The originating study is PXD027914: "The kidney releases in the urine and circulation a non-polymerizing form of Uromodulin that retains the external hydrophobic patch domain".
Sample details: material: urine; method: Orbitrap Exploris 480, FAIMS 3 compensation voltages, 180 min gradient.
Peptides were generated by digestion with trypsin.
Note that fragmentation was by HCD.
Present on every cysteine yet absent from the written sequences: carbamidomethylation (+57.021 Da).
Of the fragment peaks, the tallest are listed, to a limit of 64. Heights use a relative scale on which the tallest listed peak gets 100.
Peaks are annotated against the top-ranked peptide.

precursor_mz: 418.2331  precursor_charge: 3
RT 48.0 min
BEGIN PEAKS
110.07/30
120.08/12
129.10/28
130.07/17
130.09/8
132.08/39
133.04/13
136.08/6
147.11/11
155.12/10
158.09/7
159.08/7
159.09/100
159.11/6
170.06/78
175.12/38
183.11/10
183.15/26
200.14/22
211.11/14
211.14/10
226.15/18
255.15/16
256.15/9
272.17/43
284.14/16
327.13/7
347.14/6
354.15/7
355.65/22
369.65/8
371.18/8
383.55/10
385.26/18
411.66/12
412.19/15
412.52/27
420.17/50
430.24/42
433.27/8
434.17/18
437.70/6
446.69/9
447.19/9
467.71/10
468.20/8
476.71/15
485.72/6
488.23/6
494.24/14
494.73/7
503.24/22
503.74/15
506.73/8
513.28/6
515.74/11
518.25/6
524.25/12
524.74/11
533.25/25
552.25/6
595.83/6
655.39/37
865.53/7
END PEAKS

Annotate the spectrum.
y1-H2O 129.10
y1-NH3 130.09
imm. C(cam) 133.04
y1 147.11
imm. W 159.09
a2 200.14
b2-NH3 211.11
LCP internal 371.18
y3 430.24
y7²⁺ 433.27
b4-NH3 468.20
y8²⁺ 513.28
y5 655.39
y7 865.53

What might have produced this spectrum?
NLCPLPKPWK
Confidence in the match: secure

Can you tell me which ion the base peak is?
The peak at m/z 159.09 is assigned to imm. W, which represents the immonium ion of tryptophan.

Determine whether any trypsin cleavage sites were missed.
No, none.

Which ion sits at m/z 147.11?
What appears at m/z 147.11 is y1, namely the last residue (K), charge 1+.